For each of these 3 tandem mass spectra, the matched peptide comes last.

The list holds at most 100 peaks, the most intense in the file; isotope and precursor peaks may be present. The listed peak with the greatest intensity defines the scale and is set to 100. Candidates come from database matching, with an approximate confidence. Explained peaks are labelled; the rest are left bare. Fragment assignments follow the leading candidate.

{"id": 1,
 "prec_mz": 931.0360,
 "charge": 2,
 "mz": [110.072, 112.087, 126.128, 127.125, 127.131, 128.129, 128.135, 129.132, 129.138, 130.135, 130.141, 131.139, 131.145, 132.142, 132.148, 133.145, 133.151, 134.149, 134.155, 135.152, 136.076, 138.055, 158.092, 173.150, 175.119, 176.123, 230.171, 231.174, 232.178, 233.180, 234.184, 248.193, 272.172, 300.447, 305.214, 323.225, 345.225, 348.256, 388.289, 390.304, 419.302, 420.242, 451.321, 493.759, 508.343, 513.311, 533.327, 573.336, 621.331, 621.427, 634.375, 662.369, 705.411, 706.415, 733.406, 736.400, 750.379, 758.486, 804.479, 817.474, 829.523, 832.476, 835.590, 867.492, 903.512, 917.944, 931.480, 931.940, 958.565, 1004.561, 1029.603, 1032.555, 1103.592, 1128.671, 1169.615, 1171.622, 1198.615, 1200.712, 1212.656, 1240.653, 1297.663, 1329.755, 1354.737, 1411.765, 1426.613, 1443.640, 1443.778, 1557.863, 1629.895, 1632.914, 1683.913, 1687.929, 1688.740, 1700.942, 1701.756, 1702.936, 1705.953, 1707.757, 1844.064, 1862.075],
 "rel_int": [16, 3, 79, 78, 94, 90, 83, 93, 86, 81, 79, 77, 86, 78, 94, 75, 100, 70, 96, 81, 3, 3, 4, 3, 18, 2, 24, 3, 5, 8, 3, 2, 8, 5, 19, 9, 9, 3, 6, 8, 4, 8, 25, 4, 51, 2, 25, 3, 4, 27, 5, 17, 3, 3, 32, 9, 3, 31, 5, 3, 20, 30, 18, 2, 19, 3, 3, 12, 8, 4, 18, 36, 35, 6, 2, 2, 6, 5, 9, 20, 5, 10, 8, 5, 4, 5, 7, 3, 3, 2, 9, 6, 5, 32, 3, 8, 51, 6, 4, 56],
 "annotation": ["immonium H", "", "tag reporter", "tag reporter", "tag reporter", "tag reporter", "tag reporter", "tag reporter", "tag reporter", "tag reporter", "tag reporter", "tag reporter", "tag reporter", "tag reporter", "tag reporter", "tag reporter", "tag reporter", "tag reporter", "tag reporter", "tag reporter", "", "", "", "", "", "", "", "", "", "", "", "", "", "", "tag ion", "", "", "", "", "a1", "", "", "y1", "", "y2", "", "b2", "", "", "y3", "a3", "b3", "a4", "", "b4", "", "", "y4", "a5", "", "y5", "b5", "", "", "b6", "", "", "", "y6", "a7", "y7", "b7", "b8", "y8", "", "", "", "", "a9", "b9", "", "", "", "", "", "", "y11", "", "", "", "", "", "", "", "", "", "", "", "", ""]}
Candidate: [TMTpro]-LDEAVAEAHLGK[TMTpro] (confidence 99%)

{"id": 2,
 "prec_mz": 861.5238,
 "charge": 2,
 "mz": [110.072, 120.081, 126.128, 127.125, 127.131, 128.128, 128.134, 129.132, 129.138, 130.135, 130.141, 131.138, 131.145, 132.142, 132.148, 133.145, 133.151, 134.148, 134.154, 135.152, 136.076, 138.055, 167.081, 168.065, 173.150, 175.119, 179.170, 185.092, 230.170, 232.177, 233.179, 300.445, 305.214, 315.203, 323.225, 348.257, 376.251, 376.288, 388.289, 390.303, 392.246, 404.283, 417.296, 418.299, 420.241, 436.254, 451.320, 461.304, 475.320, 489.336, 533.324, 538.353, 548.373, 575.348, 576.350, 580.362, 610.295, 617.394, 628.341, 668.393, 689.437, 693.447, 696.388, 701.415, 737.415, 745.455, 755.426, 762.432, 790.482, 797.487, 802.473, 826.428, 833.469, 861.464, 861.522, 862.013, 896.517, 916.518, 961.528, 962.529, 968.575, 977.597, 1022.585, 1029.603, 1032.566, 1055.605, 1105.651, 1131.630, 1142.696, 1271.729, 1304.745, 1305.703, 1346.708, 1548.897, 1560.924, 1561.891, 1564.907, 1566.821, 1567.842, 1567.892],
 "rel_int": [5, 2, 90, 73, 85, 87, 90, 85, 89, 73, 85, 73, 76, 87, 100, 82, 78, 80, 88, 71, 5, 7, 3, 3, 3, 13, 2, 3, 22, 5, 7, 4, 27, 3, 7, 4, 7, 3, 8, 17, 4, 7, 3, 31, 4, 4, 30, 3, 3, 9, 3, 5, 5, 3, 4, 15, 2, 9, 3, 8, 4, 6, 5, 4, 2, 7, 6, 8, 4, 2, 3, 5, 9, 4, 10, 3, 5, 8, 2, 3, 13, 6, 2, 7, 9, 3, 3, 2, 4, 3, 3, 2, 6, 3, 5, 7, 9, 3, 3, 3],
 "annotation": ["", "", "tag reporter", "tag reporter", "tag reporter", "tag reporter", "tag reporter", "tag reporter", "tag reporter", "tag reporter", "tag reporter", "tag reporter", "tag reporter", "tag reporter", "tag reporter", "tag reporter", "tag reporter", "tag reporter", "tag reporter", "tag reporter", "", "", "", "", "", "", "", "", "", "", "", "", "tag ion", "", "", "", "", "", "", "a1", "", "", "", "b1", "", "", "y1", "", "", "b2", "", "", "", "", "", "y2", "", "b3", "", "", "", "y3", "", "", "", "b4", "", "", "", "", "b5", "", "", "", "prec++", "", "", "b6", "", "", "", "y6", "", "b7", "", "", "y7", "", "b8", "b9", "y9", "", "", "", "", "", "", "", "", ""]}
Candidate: [TMTpro]-LAQQGNLLEK[TMTpro] (confidence 99%)

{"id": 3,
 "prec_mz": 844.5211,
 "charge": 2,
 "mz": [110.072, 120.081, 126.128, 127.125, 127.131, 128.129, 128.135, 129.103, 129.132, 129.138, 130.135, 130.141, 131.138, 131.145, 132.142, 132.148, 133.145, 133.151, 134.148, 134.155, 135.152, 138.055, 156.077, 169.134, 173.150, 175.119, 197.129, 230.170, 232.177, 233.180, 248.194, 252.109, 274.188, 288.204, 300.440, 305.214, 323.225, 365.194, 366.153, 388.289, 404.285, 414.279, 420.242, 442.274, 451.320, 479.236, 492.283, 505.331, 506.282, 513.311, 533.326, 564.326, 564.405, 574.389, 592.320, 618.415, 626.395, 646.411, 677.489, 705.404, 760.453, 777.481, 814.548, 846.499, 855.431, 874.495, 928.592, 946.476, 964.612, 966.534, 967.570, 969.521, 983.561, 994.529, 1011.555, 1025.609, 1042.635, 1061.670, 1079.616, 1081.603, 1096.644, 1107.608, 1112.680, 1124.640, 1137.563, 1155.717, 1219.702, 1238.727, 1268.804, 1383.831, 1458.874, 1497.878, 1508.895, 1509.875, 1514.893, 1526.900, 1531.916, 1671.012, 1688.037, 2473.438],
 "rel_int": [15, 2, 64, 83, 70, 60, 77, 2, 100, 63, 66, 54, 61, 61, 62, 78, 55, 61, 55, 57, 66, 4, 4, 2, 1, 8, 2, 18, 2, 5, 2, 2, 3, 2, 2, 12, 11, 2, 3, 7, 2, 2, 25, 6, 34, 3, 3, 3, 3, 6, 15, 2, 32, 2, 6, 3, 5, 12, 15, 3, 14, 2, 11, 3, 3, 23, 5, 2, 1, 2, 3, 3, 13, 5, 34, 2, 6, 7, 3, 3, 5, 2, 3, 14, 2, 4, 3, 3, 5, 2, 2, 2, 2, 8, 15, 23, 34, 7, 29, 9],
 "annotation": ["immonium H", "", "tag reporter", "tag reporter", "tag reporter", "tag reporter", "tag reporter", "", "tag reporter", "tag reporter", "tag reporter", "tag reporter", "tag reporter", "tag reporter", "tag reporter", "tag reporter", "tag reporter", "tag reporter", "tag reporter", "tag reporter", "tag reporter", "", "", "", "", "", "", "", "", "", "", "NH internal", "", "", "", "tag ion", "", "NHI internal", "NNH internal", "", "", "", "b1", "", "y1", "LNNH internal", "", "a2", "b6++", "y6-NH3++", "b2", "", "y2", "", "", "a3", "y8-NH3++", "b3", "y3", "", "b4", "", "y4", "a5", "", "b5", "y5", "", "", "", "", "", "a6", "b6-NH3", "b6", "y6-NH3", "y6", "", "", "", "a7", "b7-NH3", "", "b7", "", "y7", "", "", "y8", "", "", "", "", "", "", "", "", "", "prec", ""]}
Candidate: [TMTpro]-DLLNNHILK[TMTpro] (confidence 99%)

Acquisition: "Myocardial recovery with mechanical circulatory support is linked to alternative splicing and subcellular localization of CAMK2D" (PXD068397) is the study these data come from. The sample is from Homo sapiens. Heart tissue reduced/alkylated (TCEP, chloroacetamide), SP3 Lys-C/trypsin digestion, TiO2 then Fe-NTA phosphopeptide enrichment, TMTpro labelling, high-pH reversed-phase fractionation into 12 fractions, nanoLC C18 on Q Exactive HF-X, DDA top15 HCD. Peptides were produced with trypsin as the protease. Mass spectrometer: Q Exactive HF-X. Processing: isotope clusters collapsed and converted to charge 1; other peaks left as measured.